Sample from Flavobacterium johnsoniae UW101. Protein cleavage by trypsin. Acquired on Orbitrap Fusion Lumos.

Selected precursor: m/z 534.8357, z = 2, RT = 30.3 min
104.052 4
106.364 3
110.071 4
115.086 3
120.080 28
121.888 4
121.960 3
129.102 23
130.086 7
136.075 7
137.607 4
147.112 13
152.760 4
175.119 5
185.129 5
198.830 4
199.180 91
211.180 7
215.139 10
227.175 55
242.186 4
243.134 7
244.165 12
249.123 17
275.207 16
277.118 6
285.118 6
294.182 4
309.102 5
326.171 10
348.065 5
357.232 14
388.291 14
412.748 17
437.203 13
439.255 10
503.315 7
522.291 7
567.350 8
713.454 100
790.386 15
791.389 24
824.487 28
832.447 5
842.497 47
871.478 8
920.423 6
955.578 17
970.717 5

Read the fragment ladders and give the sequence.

Neutral precursor mass: 1067.657 Da, from m/z 534.8357 at charge 2+.

y series (read from the C-terminus; start 19.018, water plus a proton):
y1 147.112: +128.094 = K
y2 275.207: +128.095 = K
y3 388.291: +113.084 = L/I
y4 503.315: +115.024 = D
y6 713.454: +210.139 = a gap that could be L/I + P
y7 842.497: +129.043 = E
y8 955.578: +113.081 = L/I
Last y ion to whole peptide (MH+): 113.09 = L/I

These steps get as far as LLE<210.139>DLKK, leaving the gaps open. Each L may be isoleucine.

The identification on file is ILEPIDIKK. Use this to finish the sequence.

PI accounts for the 210.139 gap (calc. 210.137).
Whole peptide: calculated 1067.659 Da, measured 1067.657.

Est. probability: 99%
Peaks accounted for: 129.102 (y1-H2O), 130.086 (y1-NH3), 147.112 (y1), 199.180 (a2), 215.139 (internal LE-CO), 227.175 (b2), 242.186 (internal IK), 243.134 (internal LE), 275.207 (y2), 326.171 (internal PID), 357.232 (y6^2), 388.291 (y3), 412.748 (y7-H2O^2), 439.255 (internal PIDI), 503.315 (y4), 567.350 (internal PIDIK), 713.454 (y6), 824.487 (y7-H2O), 842.497 (y7), 955.578 (y8)